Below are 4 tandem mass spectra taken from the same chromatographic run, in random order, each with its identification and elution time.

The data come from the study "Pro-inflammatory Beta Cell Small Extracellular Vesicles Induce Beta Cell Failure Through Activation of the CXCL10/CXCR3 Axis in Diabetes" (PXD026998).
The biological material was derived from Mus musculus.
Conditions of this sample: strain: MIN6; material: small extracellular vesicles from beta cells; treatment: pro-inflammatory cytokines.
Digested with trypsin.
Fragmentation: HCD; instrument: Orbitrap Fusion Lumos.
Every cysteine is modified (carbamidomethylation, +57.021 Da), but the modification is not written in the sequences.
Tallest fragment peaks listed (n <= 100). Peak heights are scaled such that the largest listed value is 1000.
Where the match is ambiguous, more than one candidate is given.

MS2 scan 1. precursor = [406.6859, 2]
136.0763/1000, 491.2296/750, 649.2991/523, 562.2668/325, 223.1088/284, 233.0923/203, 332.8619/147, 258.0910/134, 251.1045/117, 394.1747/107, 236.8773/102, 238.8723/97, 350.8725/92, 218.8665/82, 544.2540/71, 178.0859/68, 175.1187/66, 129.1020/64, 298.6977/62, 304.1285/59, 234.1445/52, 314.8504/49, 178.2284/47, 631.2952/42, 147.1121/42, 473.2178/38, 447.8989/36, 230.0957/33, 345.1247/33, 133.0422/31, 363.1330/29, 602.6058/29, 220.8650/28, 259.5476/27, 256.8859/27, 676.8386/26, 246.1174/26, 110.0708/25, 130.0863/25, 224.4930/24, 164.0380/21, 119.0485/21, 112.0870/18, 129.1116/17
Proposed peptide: YSAPCSK, probability 0.99
Peak identities:
* 147.1121 = y1
* 234.1445 = y2
* 394.1747 = y3
* 491.2296 = y4
* 246.1174 = y4^2
* 562.2668 = y5
* 649.2991 = y6
* 251.1045 = b2
* 129.1020 = y1-18
* 130.0863 = y1-17
* 473.2178 = y4-18
* 544.2540 = y5-18
* 631.2952 = y6-18
* 233.0923 = b2-18
* 304.1285 = b3-18
* 223.1088 = a2
* 230.0957 = PC-28 internal
* 258.0910 = PC internal
* 345.1247 = PCS internal
* 133.0422 = Imm-C(cam)
* 136.0763 = Imm-Y
RT (min): 18.3

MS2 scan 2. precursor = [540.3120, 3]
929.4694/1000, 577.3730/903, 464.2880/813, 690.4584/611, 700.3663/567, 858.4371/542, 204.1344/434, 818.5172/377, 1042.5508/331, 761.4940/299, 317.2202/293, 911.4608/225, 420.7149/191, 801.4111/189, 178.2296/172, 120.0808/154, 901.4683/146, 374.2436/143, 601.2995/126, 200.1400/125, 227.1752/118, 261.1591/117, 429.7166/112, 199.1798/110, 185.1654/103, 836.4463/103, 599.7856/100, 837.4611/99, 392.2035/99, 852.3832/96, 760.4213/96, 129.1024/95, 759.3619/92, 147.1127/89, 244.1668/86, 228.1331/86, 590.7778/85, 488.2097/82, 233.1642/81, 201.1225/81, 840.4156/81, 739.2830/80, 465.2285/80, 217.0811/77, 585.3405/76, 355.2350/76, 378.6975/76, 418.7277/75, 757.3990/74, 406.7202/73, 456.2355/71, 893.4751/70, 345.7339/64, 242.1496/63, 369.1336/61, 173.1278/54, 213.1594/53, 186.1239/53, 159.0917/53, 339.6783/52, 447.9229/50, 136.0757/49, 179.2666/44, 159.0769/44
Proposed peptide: VLRDTDTGALLFIGK, probability 0.99
Peak identities:
* 147.1127 = y1
* 204.1344 = y2
* 317.2202 = y3
* 464.2880 = y4
* 577.3730 = y5
* 690.4584 = y6
* 345.7339 = y6^2
* 761.4940 = y7
* 818.5172 = y8
* 760.4213 = y14^2
* 213.1594 = b2
* 585.3405 = b5
* 700.3663 = b6
* 801.4111 = b7
* 858.4371 = b8
* 429.7166 = b8^2
* 929.4694 = b9
* 1042.5508 = b10
* 129.1024 = y1-18
* 186.1239 = y2-18
* 392.2035 = b7-18^2
* 840.4156 = b8-18
* 420.7149 = b8-18^2
* 911.4608 = b9-18
* 456.2355 = b9-18^2
* 185.1654 = a2
* 159.0769 = TG internal
* 199.1798 = LL-28 internal
* 217.0811 = DT internal
* 227.1752 = LL internal
* 233.1642 = LF-28 internal
* 242.1496 = GAL internal
* 261.1591 = LF internal
* 355.2350 = GALL internal
* 374.2436 = LLF internal
* 488.2097 = RDTD internal
* 120.0808 = Imm-F
RT (min): 73.2

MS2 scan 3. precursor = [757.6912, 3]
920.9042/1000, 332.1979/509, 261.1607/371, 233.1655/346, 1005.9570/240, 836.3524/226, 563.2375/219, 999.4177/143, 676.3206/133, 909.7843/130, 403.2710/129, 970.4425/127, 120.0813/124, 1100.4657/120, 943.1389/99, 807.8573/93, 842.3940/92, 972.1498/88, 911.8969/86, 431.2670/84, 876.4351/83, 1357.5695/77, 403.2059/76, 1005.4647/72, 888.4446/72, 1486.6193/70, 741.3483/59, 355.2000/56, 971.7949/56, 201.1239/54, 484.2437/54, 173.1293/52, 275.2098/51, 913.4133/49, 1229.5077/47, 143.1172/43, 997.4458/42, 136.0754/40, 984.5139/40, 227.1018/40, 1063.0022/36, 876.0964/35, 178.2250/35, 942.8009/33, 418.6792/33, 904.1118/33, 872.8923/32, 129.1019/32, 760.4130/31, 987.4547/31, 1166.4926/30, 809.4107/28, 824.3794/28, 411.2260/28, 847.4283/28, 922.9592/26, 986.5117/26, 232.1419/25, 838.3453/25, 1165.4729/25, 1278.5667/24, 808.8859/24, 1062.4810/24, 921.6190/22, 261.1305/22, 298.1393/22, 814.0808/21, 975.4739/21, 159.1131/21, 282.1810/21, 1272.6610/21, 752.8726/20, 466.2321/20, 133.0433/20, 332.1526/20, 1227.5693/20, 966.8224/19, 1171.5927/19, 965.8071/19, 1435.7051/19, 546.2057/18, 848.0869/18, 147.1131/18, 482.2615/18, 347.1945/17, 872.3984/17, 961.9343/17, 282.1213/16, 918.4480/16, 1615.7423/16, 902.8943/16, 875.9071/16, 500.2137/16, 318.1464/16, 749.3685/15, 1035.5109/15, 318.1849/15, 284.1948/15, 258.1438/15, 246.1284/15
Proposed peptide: FLAVPEKEQETYCICGNGR, probability 0.99
Peak identities:
* 232.1419 = y2
* 403.2059 = y4
* 563.2375 = y5
* 282.1213 = y5^2
* 676.3206 = y6
* 836.3524 = y7
* 418.6792 = y7^2
* 999.4177 = y8
* 500.2137 = y8^2
* 1100.4657 = y9
* 1229.5077 = y10
* 1357.5695 = y11
* 1486.6193 = y12
* 807.8573 = y13^2
* 920.9042 = y15^2
* 970.4425 = y16^2
* 1005.9570 = y17^2
* 261.1607 = b2
* 332.1979 = b3
* 431.2670 = b4
* 1171.5927 = b10
* 1272.6610 = b11
* 1435.7051 = b12
* 546.2057 = y5-17
* 911.8969 = y15-18^2
* 961.9343 = y16-17^2
* 997.4458 = y17-17^2
* 233.1655 = a2
* 403.2710 = a4
* 227.1018 = PE internal
* 258.1438 = EK internal
* 355.2000 = PEK internal
* 484.2437 = PEKE internal
* 741.3483 = PEKEQE internal
* 120.0813 = Imm-F
* 133.0433 = Imm-C(cam)
* 136.0754 = Imm-Y
RT (min): 56.7

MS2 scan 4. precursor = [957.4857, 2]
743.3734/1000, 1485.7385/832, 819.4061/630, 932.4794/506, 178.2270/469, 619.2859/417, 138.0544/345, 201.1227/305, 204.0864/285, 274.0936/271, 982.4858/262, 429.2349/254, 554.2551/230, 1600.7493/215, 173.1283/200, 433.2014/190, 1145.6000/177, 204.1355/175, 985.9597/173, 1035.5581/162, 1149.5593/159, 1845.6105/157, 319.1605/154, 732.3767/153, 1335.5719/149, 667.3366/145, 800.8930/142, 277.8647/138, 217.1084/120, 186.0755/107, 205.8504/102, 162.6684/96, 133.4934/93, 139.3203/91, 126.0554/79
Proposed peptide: VTIDPENNVISIWNN(deam)GK, probability 0.98
Peak identities:
* 204.1355 = y2
* 319.1605 = y3
* 433.2014 = y4
* 619.2859 = y5
* 732.3767 = y6
* 819.4061 = y7
* 932.4794 = y8
* 1145.6000 = y10
* 1485.7385 = y13
* 743.3734 = y13^2
* 1600.7493 = y14
* 800.8930 = y14^2
* 201.1227 = b2
* 429.2349 = b4
* 982.4858 = b9
* 173.1283 = a2
* 554.2551 = PENNV internal
RT (min): 80.1